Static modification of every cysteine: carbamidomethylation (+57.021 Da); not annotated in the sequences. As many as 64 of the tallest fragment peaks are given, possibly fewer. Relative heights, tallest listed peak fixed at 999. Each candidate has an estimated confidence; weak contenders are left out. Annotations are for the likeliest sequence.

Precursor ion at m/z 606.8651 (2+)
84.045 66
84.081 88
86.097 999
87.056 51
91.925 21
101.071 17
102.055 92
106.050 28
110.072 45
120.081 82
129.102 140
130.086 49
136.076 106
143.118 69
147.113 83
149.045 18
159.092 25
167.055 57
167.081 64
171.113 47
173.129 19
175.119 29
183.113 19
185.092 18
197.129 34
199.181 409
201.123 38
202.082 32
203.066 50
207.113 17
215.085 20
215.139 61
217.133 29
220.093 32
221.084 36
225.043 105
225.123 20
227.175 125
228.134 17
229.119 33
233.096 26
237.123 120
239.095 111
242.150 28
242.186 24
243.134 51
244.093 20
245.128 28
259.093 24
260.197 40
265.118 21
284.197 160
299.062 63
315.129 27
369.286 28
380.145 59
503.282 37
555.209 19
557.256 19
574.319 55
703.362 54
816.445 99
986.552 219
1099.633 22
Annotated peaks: {"147.113": "y1 +K", "260.197": "y2 +L", "503.282": "y4 +NE", "574.319": "y5 +A", "703.362": "y6 +E", "816.445": "y7 +L", "986.552": "y9 +GL", "1099.633": "y10 +I", "227.175": "b2 +II", "284.197": "b3 +G", "129.102": "y1-H2O", "130.086": "y1-NH3", "242.186": "y2-H2O", "199.181": "a2", "143.118": "int. IG-CO", "171.113": "int. IG", "215.139": "int. LE-CO", "225.123": "int. LE-H2O", "243.134": "int. LE", "244.093": "int. NE", "315.129": "int. EAN", "84.045": "imm E-H2O", "84.081": "imm K-NH3", "86.097": "imm L/I", "87.056": "imm N", "102.055": "imm E"}
Best match: IIGLLEANELK
Match probability: 99%
Matched intensity: 67%; Backbone bonds with an ion: 9 of 10; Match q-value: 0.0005; From protein: Septum site-determining protein MinD (Cthe_0093, A3DBK5); Residues: 155-165; Species: Acetivibrio thermocellus; Order taken from the database: N8-E9

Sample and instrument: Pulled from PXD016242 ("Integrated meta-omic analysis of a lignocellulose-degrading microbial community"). Recorded for this sample: organism: SEM1b microbial consortium (Ruminiclostridium thermocellum, Coprothermobacter proteolyticus, Methanothermobacter thermautotrophicus and others); material: cells from culture; medium: spruce cellulose medium; time: 13 h. The digestion used trypsin. The measurements used Q Exactive as the mass spectrometer and HCD for fragmentation.